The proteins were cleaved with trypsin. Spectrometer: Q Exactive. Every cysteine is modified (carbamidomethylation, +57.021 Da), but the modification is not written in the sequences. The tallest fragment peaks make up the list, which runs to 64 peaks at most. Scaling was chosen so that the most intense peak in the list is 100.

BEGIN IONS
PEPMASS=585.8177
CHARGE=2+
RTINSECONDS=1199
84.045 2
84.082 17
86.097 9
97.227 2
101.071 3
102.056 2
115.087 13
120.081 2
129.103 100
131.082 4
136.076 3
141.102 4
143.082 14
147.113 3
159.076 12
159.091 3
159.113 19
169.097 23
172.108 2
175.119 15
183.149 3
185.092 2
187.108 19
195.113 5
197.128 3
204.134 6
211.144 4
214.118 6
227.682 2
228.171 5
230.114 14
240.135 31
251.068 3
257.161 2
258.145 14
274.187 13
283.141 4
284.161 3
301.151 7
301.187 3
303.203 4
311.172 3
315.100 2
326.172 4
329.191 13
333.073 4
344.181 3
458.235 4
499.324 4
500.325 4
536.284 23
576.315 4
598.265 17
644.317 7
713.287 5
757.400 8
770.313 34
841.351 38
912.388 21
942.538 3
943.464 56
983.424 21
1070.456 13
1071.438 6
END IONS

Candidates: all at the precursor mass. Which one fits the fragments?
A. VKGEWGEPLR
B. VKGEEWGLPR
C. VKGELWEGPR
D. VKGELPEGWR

C; VKGELWEGPR.

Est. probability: 99%
Explained peaks: {"84.045": "immonium E-H2O", "84.082": "immonium K-NH3", "86.097": "immonium L/I", "102.056": "immonium E", "159.091": "immonium W", "175.119": "y1+", "211.144": "b2-NH3+", "228.171": "b2+", "329.191": "y3+", "458.235": "y4+", "536.284": "y9++", "644.317": "y5+", "757.400": "y6+", "943.464": "y8+"}